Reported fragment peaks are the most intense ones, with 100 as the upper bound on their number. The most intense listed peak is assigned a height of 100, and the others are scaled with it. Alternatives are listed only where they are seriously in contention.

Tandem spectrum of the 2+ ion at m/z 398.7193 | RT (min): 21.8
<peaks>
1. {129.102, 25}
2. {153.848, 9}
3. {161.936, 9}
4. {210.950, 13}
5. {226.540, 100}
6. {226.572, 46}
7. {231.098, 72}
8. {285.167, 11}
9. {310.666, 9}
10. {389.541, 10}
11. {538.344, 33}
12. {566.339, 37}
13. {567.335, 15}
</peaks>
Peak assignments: none made
Possible sequences: unknown

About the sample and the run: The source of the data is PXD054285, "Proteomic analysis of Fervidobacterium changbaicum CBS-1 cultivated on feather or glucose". This one is from Fervidobacterium changbaicum. Conditions of this sample: strain: CBS-1; genome: CP026721. For digestion, trypsin was used. Instrument: Orbitrap Exploris 480.